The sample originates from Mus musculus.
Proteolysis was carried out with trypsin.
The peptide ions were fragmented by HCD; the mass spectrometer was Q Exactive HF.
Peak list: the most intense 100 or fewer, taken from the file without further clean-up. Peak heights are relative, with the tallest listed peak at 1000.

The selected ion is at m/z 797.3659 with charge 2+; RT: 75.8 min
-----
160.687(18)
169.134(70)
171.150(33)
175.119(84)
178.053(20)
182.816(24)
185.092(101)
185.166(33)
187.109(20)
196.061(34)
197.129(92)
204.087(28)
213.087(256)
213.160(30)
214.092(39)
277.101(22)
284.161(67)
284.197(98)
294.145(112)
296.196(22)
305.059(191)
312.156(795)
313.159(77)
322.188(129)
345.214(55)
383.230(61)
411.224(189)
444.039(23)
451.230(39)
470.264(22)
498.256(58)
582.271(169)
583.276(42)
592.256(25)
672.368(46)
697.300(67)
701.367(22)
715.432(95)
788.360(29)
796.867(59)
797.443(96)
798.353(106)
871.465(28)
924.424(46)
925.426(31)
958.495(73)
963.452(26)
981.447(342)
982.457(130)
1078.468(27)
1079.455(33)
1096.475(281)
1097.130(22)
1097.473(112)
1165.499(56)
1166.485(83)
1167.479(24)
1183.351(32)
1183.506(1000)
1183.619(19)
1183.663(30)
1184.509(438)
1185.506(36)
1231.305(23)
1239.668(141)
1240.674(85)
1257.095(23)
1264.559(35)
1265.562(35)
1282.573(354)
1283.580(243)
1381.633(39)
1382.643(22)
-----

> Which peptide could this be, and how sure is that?
DPVVSN(deam)GNLDMEFR, 99%

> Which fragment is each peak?
175.119 is y1 +R | 322.188 is y2 +F | 451.230 is y3 +E | 582.271 is y4 +M | 697.300 is y5 +D | 924.424 is y7 +NL | 981.447 is y8 +G | 1096.475 is y9 +N(deam) | 1183.506 is y10 +S | 592.256 is y10²⁺ | 1282.573 is y11 +V | 1381.633 is y12 +V | 213.087 is b2 +DP | 312.156 is b3 +V | 411.224 is b4 +V | 498.256 is b5 +S | 1078.468 is y9-H2O | 1079.455 is y9-NH3 | 1165.499 is y10-H2O | 1166.485 is y10-NH3 | 1264.559 is y11-H2O | 294.145 is b3-H2O | 185.092 is a2 | 284.161 is a3 | 383.230 is a4 | 470.264 is a5 | 788.360 is prec-H2O²⁺ | 169.134 is internal PV-CO | 187.109 is internal VS | 197.129 is internal PV | 296.196 is internal PVV | 214.092 is b2 isotope | 313.159 is b3 isotope | 583.276 is y4 isotope | 925.426 is y7 isotope | 982.457 is y8 isotope | 1097.473 is y9 isotope | 1167.479 is y10-NH3 isotope | 1184.509 is y10 isotope | 1185.506 is y10 2nd isotope | 1265.562 is y11-H2O isotope | 1283.580 is y11 isotope | 1382.643 is y12 isotope

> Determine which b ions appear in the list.
b2, b3, b4 and b5.

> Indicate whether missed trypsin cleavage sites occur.
None present.